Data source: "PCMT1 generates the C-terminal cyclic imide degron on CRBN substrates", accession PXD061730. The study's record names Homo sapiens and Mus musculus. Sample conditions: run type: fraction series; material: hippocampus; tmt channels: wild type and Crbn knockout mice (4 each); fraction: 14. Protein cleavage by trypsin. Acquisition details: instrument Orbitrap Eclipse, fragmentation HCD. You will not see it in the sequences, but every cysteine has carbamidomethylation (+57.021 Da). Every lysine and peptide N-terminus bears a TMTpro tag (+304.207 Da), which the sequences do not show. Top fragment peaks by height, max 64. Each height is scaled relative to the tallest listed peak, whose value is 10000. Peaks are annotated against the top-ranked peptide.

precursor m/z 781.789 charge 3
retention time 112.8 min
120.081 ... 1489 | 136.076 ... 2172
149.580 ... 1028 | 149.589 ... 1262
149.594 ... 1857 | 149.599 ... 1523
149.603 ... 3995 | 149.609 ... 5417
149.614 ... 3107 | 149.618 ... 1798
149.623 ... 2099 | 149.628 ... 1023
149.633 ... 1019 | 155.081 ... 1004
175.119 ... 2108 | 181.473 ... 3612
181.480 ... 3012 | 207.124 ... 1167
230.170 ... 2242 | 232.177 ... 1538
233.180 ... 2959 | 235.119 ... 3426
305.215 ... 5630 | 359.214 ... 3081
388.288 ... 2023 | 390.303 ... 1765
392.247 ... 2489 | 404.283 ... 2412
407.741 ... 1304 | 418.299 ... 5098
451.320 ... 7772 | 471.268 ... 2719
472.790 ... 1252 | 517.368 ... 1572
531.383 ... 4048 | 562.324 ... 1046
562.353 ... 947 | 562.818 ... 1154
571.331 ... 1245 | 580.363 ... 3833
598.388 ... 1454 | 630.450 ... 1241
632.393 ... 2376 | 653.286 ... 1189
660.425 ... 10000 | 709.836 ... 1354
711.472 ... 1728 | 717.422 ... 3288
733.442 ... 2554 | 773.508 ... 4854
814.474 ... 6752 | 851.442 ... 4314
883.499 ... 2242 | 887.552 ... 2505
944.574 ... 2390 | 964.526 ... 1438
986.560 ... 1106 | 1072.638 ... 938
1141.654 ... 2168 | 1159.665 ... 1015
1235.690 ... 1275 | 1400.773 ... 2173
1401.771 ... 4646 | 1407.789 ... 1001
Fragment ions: 305.215 tag ion | 359.214 y3++ | 390.303 a1 | 407.741 y4++ | 418.299 b1 | 451.320 y1 | 531.383 b2 | 562.353 y2-H2O | 580.363 y2 | 660.425 b3 | 717.422 y3 | 773.508 b4 | 814.474 y4 | 887.552 b5 | 944.574 b6 | 986.560 y6 | 1072.638 b7 | 1141.654 b8-H2O | 1159.665 b8
Ranked matches:
- IIEINGQSVVATPHEK	0.99
Modifications: only the fixed ones
Formula: C92[13C]14H177N23[15N]4O31
Matched intensity: 42%
Bonds covered: 13 of 15
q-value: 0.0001
Stretches of unproven order: A11-T12